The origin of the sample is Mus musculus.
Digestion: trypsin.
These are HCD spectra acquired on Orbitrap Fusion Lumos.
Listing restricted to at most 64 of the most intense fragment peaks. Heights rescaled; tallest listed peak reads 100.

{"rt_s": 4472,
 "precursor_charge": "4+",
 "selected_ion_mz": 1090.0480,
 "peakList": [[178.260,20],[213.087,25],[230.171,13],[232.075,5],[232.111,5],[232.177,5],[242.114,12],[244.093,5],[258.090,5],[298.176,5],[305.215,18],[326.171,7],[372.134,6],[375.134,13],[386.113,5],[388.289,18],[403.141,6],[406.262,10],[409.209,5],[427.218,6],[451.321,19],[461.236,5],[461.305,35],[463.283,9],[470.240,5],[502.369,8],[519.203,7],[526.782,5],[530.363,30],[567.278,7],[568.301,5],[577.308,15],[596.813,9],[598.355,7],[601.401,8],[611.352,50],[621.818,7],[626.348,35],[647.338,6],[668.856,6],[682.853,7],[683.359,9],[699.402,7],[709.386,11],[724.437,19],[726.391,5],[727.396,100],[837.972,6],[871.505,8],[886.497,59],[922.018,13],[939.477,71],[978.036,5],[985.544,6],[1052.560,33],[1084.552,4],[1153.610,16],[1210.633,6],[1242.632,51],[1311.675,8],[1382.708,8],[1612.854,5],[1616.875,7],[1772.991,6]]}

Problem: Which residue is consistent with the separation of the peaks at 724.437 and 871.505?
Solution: Gap of 147.068 observed, consistent with residue mass 147.068 for phenylalanine (F).

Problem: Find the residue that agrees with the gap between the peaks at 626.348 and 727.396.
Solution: With a residue mass of 101.048, threonine (T) matches the gap of 101.048.

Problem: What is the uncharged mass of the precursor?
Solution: Evaluating 4 × (m/z − 1.00728) gives 4356.163 Da.

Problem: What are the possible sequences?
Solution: (tmtpro)-TGYTPDITGTAC(cam)VDLNEC(cam)NQAPK(tmtpro)PC(cam)NFIC(cam)K(tmtpro) (99%)

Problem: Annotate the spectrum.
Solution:
213.09	int. PD
232.08	int. AC(cam)
244.09	int. NE
258.09	int. PC(cam)
305.22	tag ion
326.17	int. PDI
372.13	int. PC(cam)N
375.13	int. C(cam)VD
403.14	int. C(cam)NQ
406.26	b1
427.22	int. TPDI
451.32	y1
463.28	b2
502.37	int. PK(tmtpro)-CO
519.20	int. PC(cam)NF
530.36	int. PK(tmtpro)
598.36	a3
601.40	int. APK(tmtpro)
611.35	y2
621.82	y7 2+
626.35	b3
699.40	a4
709.39	b4-H2O
724.44	y3
727.40	b4
837.97	y8 2+
871.51	y4
886.50	y9 2+
922.02	y10 2+
939.48	b6
985.54	y5
1052.56	b7
1153.61	b8
1210.63	b9
1242.63	y7
1311.68	b10
1382.71	b11

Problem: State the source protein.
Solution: Fibrillin-1 (Fbn1, Q61554), residues 2433 to 2462.

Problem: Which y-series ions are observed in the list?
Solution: y1, y2, y3, y4, y5, y7, y8, y9 and y10.

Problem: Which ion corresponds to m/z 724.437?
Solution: m/z 724.437 corresponds to y3, i.e. the last 3 residues (ICK), charge 1+.